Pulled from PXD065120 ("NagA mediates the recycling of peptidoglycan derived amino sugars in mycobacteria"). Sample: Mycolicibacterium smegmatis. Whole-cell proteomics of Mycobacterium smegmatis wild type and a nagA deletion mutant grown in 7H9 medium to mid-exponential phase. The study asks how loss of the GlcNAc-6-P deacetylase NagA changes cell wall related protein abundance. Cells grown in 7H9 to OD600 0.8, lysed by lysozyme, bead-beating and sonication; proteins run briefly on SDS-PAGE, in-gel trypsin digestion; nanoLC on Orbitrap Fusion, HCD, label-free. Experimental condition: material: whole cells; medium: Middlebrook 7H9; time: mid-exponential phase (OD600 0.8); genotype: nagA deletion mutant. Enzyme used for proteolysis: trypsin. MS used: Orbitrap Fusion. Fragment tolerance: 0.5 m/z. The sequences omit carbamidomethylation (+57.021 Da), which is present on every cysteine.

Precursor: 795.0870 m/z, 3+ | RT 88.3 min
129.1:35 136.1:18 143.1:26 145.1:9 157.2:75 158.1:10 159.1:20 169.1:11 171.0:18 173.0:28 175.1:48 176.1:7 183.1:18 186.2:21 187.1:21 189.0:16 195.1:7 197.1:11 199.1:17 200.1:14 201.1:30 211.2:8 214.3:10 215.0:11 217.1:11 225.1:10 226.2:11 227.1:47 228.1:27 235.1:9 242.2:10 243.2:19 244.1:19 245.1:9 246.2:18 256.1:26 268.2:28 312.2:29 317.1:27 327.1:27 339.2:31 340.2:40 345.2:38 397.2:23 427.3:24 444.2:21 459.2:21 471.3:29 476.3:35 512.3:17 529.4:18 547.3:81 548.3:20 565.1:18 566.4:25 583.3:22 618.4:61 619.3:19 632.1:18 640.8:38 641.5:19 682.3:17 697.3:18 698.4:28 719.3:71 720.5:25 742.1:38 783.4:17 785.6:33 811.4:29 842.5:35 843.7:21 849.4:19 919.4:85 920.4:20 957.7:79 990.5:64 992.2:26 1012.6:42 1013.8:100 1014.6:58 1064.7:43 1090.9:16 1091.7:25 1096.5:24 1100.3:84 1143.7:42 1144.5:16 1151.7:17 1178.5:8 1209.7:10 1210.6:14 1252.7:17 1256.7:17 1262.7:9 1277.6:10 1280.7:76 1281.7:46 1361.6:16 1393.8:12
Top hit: ALATLLDRPAEEIAAETAATAER (very high)
Chemical formula: C101H171N29O37; Mass error: +0.0 ppm; Matched intensity: 46%; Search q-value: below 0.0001; From protein: TatD-related deoxyribonuclease (tatD, I7G7N5); Position in protein: 252-274; Order taken from the database: A1-L2, R8-A10, A15-E16, T20-E22
Assigned peaks:
157.2 → a2 or y1-H2O
175.1 → y1
256.1 → b3
339.2 → b4-H2O
459.2 → y4-NH3
476.3 → y4
547.3 → y5
548.3 → y5 isotope
583.3 → b6
618.4 → y6
619.3 → y6 isotope
640.8 → b12++
697.3 → b13++
698.4 → b7
719.3 → y7
720.5 → y7 isotope
919.4 → y9
920.4 → y9 isotope
957.7 → y18++
990.5 → y10
1013.8 → y19++
1064.7 → y20++
1100.3 → y21++
1151.7 → b11
1262.7 → b12-H2O
1280.7 → b12
1281.7 → b12 isotope
1361.6 → y13
1393.8 → b13